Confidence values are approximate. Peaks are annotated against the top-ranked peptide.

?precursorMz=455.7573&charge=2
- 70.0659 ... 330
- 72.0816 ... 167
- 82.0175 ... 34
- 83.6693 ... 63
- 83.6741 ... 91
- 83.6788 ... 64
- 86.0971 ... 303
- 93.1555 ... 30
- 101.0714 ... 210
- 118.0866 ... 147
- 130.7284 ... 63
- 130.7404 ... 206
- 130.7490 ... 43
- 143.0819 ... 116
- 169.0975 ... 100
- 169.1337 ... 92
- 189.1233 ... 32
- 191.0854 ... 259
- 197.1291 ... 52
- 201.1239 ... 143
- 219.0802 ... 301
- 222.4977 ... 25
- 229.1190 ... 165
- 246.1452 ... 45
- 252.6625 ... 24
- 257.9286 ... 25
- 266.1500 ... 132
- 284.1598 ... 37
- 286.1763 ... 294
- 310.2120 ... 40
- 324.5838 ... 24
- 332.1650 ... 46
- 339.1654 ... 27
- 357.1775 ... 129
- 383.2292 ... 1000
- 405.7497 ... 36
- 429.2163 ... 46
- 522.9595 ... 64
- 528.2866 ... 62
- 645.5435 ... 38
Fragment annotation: imm. P 70.07 | imm. V 72.08 | imm. L/I 86.10 | y1 118.09 | int PA 169.10 | int PV-CO 169.13 | y2 189.12 | a2 191.09 | int PV 197.13 | b2 219.08 | int PPA 266.15 | y3 286.18 | int LPV 310.21 | b3 332.17 | y4 383.23 | b4 429.22 | b5 528.29
Peptide candidates:
  SMLPVPPAV [0.99]
PTMs: none
Precursor mass error: +0.7 ppm
Share of listed intensity explained: 67%
Source protein: E3 ubiquitin-protein ligase RNF38 (RNF38, Q9H0F5)
Location: 394-402
Taxon: Homo sapiens
Order not shown by the fragments: S1-M2

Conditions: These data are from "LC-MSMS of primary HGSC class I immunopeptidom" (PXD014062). The sample originates from Homo sapiens. Sample details: material: ovarian tumor tissue; clinical group: high-grade serous ovarian carcinoma; extract: MHC class I immunoprecipitated peptides (W6/32). Protease: none. The experiment used Q Exactive HF as its mass spectrometer.